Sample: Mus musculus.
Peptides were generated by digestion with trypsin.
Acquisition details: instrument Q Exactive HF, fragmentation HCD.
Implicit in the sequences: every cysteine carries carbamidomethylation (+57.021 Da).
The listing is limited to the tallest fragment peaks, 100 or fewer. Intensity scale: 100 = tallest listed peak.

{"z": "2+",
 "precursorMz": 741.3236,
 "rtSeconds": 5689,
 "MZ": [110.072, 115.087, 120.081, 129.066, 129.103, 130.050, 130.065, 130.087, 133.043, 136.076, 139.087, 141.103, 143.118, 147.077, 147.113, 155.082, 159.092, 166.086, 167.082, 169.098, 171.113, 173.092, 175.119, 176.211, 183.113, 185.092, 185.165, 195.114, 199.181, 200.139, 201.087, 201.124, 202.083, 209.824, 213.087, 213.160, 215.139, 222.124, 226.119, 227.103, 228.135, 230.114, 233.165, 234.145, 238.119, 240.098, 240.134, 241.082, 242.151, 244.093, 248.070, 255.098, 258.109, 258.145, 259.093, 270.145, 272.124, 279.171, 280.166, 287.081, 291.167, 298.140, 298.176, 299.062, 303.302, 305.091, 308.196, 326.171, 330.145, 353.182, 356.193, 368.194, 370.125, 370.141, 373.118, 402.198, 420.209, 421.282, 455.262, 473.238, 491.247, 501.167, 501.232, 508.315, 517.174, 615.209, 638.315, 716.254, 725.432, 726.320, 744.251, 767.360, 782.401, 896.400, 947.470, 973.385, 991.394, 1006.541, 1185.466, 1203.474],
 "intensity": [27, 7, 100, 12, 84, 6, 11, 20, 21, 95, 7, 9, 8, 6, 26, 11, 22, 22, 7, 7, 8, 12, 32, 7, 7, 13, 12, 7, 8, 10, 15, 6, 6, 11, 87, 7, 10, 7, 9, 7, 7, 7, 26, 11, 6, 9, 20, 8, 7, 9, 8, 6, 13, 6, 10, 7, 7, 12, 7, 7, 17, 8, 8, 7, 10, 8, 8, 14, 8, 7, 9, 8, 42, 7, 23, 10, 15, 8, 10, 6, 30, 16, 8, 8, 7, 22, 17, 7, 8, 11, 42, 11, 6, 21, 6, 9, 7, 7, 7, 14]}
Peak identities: 166.086 (y1 +F) | 279.171 (y2 +I) | 491.247 (y4 +PD) | 258.145 (b2 +EK) | 501.232 (b4 +QD) | 991.394 (b8) | 1203.474 (b10 +PD) | 473.238 (y4-H2O) | 240.134 (b2-H2O) | 368.194 (b3-H2O) | 726.320 (b6-H2O) | 973.385 (b8-H2O) | 1185.466 (b10-H2O) | 120.081 (immonium F) | 133.043 (immonium C(cam)) | 159.092 (immonium W)
Proposed peptides:
#1 EKQDWGSCPDIF | 90%
PTMs: only the fixed ones | Matched intensity: 21% | Cleavages seen: 5 of 11 | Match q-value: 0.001 | Source protein: Oxysterol-binding protein 1 (Osbp, Q3B7Z2) | Species: Mus musculus | Neutral mass: 1480.633 Da | Residues whose order the peaks leave open: E1-K2, Q3-D4, W5-C8, P9-D10